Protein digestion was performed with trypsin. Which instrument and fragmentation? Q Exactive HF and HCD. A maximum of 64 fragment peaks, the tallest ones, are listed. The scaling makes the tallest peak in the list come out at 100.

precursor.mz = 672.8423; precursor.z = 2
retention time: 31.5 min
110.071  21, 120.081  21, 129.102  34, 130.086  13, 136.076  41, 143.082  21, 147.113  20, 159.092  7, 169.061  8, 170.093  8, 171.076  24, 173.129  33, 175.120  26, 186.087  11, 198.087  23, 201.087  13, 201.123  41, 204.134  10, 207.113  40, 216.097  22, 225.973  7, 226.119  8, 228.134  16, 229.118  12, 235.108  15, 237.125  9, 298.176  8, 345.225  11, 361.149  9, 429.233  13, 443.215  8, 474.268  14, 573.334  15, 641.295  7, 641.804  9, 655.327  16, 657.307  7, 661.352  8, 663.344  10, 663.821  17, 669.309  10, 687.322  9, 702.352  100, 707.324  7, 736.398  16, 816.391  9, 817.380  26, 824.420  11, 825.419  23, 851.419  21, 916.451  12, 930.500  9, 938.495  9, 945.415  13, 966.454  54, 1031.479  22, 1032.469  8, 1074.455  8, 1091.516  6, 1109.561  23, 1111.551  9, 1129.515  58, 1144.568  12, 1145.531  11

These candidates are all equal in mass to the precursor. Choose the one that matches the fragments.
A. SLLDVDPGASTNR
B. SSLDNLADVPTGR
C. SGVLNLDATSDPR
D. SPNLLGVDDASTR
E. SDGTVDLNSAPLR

It is A, SLLDVDPGASTNR. Match counts for b and y ions: 8 for A, 1 for B, 1 for C, 1 for D and 1 for E.

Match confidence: almost certain
Explained peaks: {"y(1)": 175.120, "y(7)": 702.352, "y(8)": 817.380, "y(9)": 916.451, "y(10)": 1031.479, "y(11)": 1144.568, "b(2)": 201.123, "b(4)": 429.233, "a(2)": 173.129, "int GAS-H2O": 198.087, "int GAS": 216.097, "int PGA": 226.119, "int LDVD": 443.215}